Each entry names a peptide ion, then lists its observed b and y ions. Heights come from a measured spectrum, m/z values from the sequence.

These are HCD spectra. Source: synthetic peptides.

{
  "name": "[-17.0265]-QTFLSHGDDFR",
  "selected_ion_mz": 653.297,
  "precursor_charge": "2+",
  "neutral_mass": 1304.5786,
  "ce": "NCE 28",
  "peak_list": [[175.119,5,"y1"],[322.187,100,"y2"],[360.155,6,"b3"],[373.664,17,"y6²⁺"],[417.180,19,"y7²⁺"],[437.214,7,"y3"],[473.239,6,"b4"],[473.723,8,"y8²⁺"],[547.257,4,"y9²⁺"],[552.241,2,"y4"],[560.271,5,"b5"],[609.263,27,"y5"],[697.330,5,"b6"],[746.322,17,"y6"],[754.352,1,"b7"],[833.354,20,"y7"],[869.379,3,"b8"],[946.438,2,"y8"],[984.406,24,"b9"]]
}

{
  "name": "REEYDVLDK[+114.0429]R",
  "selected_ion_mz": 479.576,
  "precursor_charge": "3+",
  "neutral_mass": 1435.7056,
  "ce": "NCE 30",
  "peak_list": [[175.119,6,"y1"],[209.132,2,"y2²⁺"],[286.151,3,"b2"],[323.188,9,"y4²⁺"],[347.146,2,"b5²⁺"],[372.722,2,"y5²⁺"],[415.194,17,"b3"],[417.257,32,"y2"],[532.284,58,"y3"],[578.257,14,"b4"],[645.368,48,"y4"],[693.284,100,"b5"],[744.436,8,"y5"],[792.352,36,"b6"],[859.463,2,"y6"],[1020.463,3,"b8"]]
}

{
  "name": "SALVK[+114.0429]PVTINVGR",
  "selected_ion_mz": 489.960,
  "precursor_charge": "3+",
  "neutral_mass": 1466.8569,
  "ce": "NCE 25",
  "peak_list": [[159.076,30,"b2"],[175.119,1,"y1"],[223.130,2,"y4²⁺"],[232.140,8,"y2"],[272.160,35,"b3"],[279.672,6,"y5²⁺"],[307.187,1,"b5²⁺"],[330.195,3,"y6²⁺"],[331.209,9,"y3"],[371.229,10,"b4"],[428.256,20,"y8²⁺"],[445.252,58,"y4"],[455.771,2,"b8²⁺"],[549.325,100,"y9²⁺"],[558.336,23,"y5"],[598.859,36,"y10²⁺"],[613.367,9,"b5"],[655.401,27,"y11²⁺"],[659.383,35,"y6"],[690.920,1,"y12²⁺"],[710.420,1,"b6"],[758.452,5,"y7"],[809.488,3,"b7"],[855.505,64,"y8"],[910.536,5,"b8"],[1097.643,2,"y9"]]
}

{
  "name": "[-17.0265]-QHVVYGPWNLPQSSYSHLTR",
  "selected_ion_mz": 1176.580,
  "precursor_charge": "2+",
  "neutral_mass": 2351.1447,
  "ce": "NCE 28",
  "peak_list": [[175.119,6,"y1"],[249.098,27,"b2"],[276.167,8,"y2"],[348.167,57,"b3"],[389.251,7,"y3"],[447.235,71,"b4"],[526.310,7,"y4"],[610.298,23,"b5"],[613.342,7,"y5"],[667.320,22,"b6"],[764.373,2,"b7"],[776.405,5,"y6"],[843.423,9,"y14²⁺"],[863.437,8,"y7"],[871.934,10,"y15²⁺"],[950.452,12,"b8"],[953.466,20,"y16²⁺"],[1003.000,13,"y17²⁺"],[1052.534,3,"y18²⁺"],[1064.495,16,"b9"],[1078.528,3,"y9"],[1175.580,100,"y10"],[1288.664,16,"y11"],[1402.690,14,"b12"],[1588.787,2,"y13"],[1685.839,20,"y14"],[1742.861,32,"y15"],[1905.924,11,"y16"]]
}

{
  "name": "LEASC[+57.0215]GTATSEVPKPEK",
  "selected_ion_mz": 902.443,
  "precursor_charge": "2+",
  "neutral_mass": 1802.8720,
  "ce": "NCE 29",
  "peak_list": [[147.113,5,"y1"],[243.134,39,"b2"],[276.155,4,"y2"],[314.171,19,"b3"],[373.208,74,"y3"],[401.203,7,"b4"],[501.303,4,"y4"],[598.356,100,"y5"],[697.424,15,"y6"],[702.345,13,"y13²⁺"],[719.303,7,"b7"],[745.861,32,"y14²⁺"],[781.380,51,"y15²⁺"],[790.340,5,"b8"],[826.467,7,"y7"],[845.901,13,"y16²⁺"],[891.388,5,"b9"],[913.499,29,"y8"],[1014.547,36,"y9"],[1085.584,27,"y10"],[1107.462,6,"b11"],[1186.631,20,"y11"],[1206.531,11,"b12"],[1243.653,48,"y12"],[1403.683,30,"y13"],[1490.716,14,"y14"],[1561.753,20,"y15"]]
}

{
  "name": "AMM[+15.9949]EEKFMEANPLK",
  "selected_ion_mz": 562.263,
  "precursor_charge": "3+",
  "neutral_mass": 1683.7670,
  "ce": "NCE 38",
  "peak_list": [[147.113,66,"y1"],[203.085,29,"b2"],[260.197,22,"y2"],[350.120,9,"b3"],[357.250,100,"y3"],[471.293,20,"y4"],[539.292,9,"y9²⁺"],[542.330,33,"y5"],[572.230,4,"b9²⁺"],[603.813,5,"y10²⁺"],[608.205,6,"b5"],[668.334,5,"y11²⁺"],[671.372,40,"y6"],[741.852,9,"y12²⁺"],[802.413,40,"y7"],[883.369,6,"b7"],[949.481,33,"y8"],[1014.409,3,"b8"],[1077.576,8,"y9"],[1143.452,3,"b9"],[1206.619,5,"y10"],[1335.661,3,"y11"]]
}

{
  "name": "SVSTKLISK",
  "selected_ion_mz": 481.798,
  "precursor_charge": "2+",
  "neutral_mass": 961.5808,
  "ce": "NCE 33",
  "peak_list": [[147.113,12,"y1"],[187.108,32,"b2"],[234.145,21,"y2"],[274.140,5,"b3"],[294.708,1,"y5²⁺"],[345.231,3,"y6²⁺"],[347.229,11,"y3"],[388.747,31,"y7²⁺"],[438.282,7,"y8²⁺"],[460.313,13,"y4"],[503.282,2,"b5"],[588.408,13,"y5"],[616.366,8,"b6"],[689.456,14,"y6"],[729.451,4,"b7"],[776.488,100,"y7"],[816.483,1,"b8"],[875.556,1,"y8"]]
}

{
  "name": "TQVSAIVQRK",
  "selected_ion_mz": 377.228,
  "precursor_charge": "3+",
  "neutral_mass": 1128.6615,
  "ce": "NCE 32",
  "peak_list": [[147.113,3,"y1"],[230.114,32,"b2"],[265.674,11,"y4²⁺"],[303.214,8,"y2"],[322.216,17,"y5²⁺"],[329.182,4,"b3"],[357.735,13,"y6²⁺"],[401.251,29,"y7²⁺"],[431.272,52,"y3"],[450.785,7,"y8²⁺"],[487.251,2,"b5"],[530.341,100,"y4"],[643.425,37,"y5"],[714.462,28,"y6"],[801.494,43,"y7"]]
}